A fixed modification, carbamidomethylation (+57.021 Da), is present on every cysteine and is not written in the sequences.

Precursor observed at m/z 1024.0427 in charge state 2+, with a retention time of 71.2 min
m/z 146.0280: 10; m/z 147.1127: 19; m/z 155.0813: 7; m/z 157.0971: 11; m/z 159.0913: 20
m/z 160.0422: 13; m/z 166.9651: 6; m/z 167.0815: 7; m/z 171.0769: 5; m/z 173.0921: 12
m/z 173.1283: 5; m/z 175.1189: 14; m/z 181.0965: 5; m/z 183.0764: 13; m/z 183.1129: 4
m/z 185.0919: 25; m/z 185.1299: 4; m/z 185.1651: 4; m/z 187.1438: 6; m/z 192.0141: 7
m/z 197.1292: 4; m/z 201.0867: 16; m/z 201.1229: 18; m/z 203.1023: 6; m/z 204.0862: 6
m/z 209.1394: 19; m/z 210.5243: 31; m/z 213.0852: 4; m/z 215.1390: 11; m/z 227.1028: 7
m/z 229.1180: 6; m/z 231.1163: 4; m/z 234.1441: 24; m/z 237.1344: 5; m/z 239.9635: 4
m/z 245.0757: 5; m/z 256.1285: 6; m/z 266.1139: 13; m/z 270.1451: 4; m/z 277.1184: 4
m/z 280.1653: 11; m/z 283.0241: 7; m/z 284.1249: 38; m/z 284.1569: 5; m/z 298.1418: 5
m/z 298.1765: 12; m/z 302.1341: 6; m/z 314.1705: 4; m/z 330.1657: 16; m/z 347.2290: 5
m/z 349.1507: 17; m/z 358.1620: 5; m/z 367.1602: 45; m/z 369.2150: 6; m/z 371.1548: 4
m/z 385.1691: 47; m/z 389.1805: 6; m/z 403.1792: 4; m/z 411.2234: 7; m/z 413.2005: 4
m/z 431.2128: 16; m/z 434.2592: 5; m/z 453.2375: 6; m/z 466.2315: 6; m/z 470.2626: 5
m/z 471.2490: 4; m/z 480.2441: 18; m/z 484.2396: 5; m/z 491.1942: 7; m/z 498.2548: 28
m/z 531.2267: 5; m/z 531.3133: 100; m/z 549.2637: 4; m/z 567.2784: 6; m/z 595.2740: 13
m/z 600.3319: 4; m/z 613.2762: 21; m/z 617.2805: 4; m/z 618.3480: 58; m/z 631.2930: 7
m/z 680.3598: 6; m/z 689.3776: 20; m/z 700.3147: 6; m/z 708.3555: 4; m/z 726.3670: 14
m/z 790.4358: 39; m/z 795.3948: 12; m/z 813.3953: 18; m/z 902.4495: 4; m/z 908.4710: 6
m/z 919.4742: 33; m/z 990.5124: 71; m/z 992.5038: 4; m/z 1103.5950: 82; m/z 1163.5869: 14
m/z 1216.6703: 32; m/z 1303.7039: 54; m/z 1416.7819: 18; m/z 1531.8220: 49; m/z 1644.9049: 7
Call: EATTIDLSILAETASPSLSK
Probability: 99%
Modified residues: none | Formula: C88H151N21O34 | Calculated mass: 2046.0732 Da | Bonds covered: 18 of 19 | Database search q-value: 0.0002 | Protein match: Versican core protein (VCAN, P13611) | Residues: 350-369 | Order not shown by the fragments: E1-A2
Annotated peaks:
147.1127 y1
157.0971 int SP-CO
167.0815 int SP-H2O
173.0921 a2
173.1283 int LS-CO
183.0764 b2-H2O
183.1129 int LS-H2O
185.0919 int SP
185.1299 int LA
187.1438 int TI-CO
197.1292 int TI-H2O
201.0867 b2
201.1229 int LS
203.1023 int TT
215.1390 int TI
229.1180 int ID
234.1441 y2
256.1285 int ASP
280.1653 int PSL-H2O
284.1249 b3-H2O
298.1765 int PSL
302.1341 b3
314.1705 int LAE
330.1657 int TID
347.2290 y3
385.1691 b4-H2O
403.1792 b4
431.2128 int TTID
434.2592 y4
498.2548 b5-H2O
531.3133 y5
600.3319 y6-H2O
613.2762 b6-H2O
618.3480 y6
631.2930 b6
689.3776 y7
726.3670 b7-H2O
790.4358 y8
813.3953 b8-H2O
902.4495 y9-NH3
919.4742 y9
990.5124 y10
1103.5950 y11
1216.6703 y12
1303.7039 y13
1416.7819 y14
1531.8220 y15
1644.9049 y16

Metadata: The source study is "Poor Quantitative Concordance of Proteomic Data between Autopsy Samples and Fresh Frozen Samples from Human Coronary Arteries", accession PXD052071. Species: Homo sapiens. Sample conditions: material: left anterior descending coronary artery, distal segment. Digestion: trypsin. Instrument used: Q Exactive HF. Fragmentation used: HCD.